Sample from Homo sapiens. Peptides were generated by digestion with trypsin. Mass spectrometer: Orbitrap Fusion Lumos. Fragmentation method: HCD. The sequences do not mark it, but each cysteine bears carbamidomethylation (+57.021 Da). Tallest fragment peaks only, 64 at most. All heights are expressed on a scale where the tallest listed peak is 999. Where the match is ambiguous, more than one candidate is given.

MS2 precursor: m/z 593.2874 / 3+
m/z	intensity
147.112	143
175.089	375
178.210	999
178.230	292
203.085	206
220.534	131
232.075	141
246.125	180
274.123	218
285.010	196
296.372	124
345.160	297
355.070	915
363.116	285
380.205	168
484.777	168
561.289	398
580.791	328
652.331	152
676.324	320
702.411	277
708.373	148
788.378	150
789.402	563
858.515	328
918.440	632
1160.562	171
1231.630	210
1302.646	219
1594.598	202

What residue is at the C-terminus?
Residue: lysine (K).

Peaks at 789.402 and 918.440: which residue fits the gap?
With a residue mass of 129.043, glutamate (E) matches the gap of 129.038.

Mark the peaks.
y1: 147.112
y5: 561.289
y6: 676.324
y7: 789.402
y8: 918.440
y9: 1160.562
y9(2+): 580.791
y10: 1231.630
y11: 1302.646
y12(2+): 708.373
y13(2+): 788.378
b2: 203.085
b3: 363.116
a2: 175.089
internal-AC: 232.075
internal-CL: 274.123
internal-ACL: 345.160

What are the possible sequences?
MACLAAK(+114.04)ELDGVEEK, probability 0.99

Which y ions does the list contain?
y1, y5, y6, y7, y8, y9, y10, y11, y12 and y13.

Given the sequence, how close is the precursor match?
The m/z should be 593.2868 in theory, so the error is +1.0 ppm.

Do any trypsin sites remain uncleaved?
None.